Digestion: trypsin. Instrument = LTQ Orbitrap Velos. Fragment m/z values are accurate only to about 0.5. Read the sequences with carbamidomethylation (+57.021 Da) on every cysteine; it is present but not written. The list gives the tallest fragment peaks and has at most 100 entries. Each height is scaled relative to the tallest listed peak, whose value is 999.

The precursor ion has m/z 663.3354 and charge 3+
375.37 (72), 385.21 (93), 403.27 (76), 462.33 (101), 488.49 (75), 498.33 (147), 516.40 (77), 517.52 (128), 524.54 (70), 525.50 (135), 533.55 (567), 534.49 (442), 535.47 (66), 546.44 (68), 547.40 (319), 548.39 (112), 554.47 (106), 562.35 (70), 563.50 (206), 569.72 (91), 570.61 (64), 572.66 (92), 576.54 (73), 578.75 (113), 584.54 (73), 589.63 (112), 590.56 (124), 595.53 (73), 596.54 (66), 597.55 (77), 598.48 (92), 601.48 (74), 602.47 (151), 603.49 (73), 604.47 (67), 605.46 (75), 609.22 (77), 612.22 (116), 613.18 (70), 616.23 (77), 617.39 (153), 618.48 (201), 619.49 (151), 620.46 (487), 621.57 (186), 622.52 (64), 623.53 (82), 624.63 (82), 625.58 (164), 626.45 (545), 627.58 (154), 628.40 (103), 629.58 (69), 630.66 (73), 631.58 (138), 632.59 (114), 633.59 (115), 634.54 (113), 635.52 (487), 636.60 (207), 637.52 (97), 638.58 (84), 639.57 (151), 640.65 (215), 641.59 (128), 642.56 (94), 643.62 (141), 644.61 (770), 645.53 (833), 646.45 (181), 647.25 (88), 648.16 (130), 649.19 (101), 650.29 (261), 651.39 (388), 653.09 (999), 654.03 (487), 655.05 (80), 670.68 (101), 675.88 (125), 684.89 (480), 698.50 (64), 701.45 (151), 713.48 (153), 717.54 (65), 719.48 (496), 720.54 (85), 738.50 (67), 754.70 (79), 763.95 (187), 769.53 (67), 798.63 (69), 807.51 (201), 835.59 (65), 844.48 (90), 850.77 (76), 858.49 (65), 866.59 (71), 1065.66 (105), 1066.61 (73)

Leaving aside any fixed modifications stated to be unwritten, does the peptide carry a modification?
Nope.

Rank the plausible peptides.
YHSLDDLPAGSIVGTSSLR
ID confidence: firm

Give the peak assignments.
{"y3+": 375.37, "y4+": 462.33, "y11++": 524.54, "y5+": 563.50, "b5+": 616.23, "y6+": 620.46, "y6+ isotope": 621.57, "b12-H2O++": 626.45, "b12++": 635.52, "b13++": 684.89, "y7-H2O+": 701.45, "b14++ or b6-H2O+": 713.48, "y7+": 719.48, "y7+ isotope": 720.54, "b15++": 763.95, "b16++": 807.51, "b7+ or y17++": 844.48}

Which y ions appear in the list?
y3, y4, y5, y6, y7 and y11.

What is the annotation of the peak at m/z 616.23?
At m/z 616.23: b5+, corresponding to the first 5 residues (YHSLD), charge 1+.

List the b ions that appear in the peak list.
b5, b12, b13, b15 and b16.